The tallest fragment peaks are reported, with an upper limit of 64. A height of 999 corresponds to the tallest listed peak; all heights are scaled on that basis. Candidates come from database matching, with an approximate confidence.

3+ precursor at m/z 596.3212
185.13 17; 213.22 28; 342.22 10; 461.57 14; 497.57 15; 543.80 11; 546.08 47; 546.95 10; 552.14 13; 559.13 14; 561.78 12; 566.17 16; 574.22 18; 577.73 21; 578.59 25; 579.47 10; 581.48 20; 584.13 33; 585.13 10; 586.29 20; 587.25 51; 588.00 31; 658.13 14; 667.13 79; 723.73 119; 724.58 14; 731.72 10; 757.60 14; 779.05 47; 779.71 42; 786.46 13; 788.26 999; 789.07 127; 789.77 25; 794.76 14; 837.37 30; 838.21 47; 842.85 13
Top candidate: LVELELPHVYYNAAR
Confidence: 0.99
PTMs: none; Calculated mass: 1785.9414 Da; Error: +0.2 ppm; Explained intensity: 68%; Order not fixed by the main ion series: P7-R15
Peak assignments:
* 546.08 = y9++
* 667.13 = y11++
* 723.73 = y12++
* 788.26 = y13++
* 837.37 = y14++
* 213.22 = b2+
* 584.13 = b5+
* 779.05 = y13-H2O++
* 585.13 = b5+ isotope

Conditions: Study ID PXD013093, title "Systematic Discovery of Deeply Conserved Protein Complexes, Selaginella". Taxon: Selaginella moellendorffii. Experimental condition: run type: fraction series; material: green tissue; extract: native protein extract, size exclusion chromatography; fraction: SEC fraction 03. Protease for the digest: trypsin. What were the spectra measured on? Orbitrap Fusion Lumos. The fragment scans are low resolution (about ±0.5 m/z).